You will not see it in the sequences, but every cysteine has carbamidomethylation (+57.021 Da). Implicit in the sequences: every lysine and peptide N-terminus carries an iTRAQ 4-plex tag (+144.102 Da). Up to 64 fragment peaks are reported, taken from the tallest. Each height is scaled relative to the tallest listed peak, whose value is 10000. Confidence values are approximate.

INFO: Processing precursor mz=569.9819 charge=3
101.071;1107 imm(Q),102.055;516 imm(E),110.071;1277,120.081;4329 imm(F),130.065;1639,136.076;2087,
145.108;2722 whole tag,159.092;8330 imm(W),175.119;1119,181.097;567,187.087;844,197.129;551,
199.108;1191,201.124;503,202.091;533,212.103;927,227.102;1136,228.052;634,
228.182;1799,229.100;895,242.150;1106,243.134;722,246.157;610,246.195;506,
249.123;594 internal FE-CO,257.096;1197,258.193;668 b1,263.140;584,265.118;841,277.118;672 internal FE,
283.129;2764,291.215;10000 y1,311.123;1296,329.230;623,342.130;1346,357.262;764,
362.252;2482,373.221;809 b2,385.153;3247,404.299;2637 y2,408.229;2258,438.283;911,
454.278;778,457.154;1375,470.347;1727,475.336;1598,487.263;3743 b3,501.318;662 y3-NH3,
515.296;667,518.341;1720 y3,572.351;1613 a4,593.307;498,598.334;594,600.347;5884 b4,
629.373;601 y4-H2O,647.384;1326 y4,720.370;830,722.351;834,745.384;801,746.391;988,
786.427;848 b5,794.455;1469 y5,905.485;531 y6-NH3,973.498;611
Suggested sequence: IDNLWQFENLK - 99%
Formula: C74[13C]6H122N18[15N]2O21 | Mass error: +0.2 ppm | Matched intensity: 51% | Cleavages seen: 10 of 10 | Organism: Mus musculus

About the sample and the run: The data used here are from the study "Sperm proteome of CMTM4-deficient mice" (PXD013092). This sample is of Mus musculus origin. Sample details: material: sperm; itraq mix: Cmtm4 knockout and wild type. Digest: trypsin. MS/MS acquired on Q Exactive.